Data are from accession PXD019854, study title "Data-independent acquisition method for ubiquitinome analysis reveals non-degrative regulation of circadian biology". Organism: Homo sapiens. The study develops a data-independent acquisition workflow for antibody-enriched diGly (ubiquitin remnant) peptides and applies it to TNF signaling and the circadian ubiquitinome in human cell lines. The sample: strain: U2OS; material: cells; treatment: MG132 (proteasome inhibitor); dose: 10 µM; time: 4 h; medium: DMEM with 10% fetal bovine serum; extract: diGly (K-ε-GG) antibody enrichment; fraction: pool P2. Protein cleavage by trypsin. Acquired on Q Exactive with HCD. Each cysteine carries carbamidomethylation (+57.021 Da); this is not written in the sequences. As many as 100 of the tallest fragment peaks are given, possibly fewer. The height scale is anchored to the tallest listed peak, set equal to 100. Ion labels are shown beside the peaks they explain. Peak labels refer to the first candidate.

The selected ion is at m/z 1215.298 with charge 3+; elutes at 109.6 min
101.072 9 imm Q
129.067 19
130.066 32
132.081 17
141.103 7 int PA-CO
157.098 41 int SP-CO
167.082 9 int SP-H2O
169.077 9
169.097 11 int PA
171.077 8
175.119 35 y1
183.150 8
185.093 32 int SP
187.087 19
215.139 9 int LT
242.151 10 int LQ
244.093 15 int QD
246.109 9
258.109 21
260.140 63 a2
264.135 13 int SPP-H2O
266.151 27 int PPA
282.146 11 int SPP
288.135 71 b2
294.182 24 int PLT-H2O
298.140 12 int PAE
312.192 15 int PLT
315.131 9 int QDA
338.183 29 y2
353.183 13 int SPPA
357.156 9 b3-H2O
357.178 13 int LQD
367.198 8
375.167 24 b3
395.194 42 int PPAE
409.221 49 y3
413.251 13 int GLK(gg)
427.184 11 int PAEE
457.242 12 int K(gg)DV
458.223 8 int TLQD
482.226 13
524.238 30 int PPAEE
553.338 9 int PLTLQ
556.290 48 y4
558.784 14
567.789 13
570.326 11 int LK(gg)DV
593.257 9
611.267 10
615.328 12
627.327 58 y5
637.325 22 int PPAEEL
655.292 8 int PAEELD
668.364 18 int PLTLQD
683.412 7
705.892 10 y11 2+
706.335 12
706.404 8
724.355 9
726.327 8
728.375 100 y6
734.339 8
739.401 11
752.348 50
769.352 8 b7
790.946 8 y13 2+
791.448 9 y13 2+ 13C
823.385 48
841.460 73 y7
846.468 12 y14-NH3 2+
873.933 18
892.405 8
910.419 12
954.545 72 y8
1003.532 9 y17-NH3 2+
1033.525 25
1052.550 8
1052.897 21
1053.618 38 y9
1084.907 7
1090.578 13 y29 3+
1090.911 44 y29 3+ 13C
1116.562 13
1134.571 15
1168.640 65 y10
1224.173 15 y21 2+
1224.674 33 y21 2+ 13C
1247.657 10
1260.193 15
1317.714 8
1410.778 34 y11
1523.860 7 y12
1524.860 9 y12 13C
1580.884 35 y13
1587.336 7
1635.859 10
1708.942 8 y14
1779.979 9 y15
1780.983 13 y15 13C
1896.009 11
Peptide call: TWSPPAEELDAPLTLQDAQGLK(gg)DVLLTAFAYR
Reliability: confident, 98%
Alternative assignments: none
Modified residues: a diglycine remnant of ubiquitin on K22; Calculated monoisotopic mass: 3642.8570 Da; Intensity explained: 72%; Backbone bonds with an ion: 19 of 31; Protein's organism: Homo sapiens; Measured neutral mass: 3642.872 Da; Residues whose order the peaks leave open: T1-W2, P4-E7, E8-A11, P12-D17